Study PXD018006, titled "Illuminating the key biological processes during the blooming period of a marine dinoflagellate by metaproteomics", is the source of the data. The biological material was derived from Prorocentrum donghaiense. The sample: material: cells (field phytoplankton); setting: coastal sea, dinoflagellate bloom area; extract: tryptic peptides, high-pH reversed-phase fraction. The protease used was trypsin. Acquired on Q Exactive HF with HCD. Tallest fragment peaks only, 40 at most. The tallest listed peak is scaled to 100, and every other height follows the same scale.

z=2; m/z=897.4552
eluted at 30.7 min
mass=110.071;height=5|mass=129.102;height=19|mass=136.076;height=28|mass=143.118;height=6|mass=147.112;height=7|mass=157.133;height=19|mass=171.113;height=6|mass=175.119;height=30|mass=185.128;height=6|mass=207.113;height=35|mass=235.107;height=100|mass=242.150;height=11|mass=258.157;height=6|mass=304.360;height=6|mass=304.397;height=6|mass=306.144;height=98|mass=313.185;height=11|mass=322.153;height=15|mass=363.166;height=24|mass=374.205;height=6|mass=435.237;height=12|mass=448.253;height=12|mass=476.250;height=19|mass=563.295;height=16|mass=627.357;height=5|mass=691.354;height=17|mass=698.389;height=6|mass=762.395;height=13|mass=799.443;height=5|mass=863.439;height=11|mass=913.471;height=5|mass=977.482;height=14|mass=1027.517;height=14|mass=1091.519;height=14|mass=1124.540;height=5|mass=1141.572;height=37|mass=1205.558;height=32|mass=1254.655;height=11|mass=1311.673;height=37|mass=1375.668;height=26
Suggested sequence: AYAIGINNNTAQQIM[Oxidation]R - firm
Modifications: oxidation on M15; Molecular formula: C75H124N24O25S; Theoretical neutral mass: 1792.8890 Da; Precursor mass error: +3.8 ppm; Cleavages seen: 14 of 15; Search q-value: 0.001; Protein match: Proteasome subunit alpha type (PCOR1329_LOCUS57353, A0ABN9VFG5); Location: 161-176; Measured neutral mass: 1792.896 Da; Residues whose order the peaks leave open: A1-Y2
Fragment annotation: 136.076 (imm(Y)) | 143.118 (int IG-28) | 157.133 (int AI-28) | 171.113 (int IG) | 175.119 (y1) | 185.128 (int AI) | 207.113 (a2) | 235.107 (b2) | 242.150 (int QI) | 258.157 (y2-64) | 306.144 (b3) | 322.153 (y2) | 435.237 (y3) | 448.253 (a5) | 476.250 (b5) | 563.295 (y4) | 627.357 (y5-64) | 691.354 (y5) | 698.389 (y6-64) | 762.395 (y6) | 799.443 (y7-64) | 863.439 (y7) | 977.482 (y8) | 1091.519 (y9) | 1141.572 (y10-64) | 1205.558 (y10) | 1254.655 (y11-64) | 1311.673 (y12-64) | 1375.668 (y12)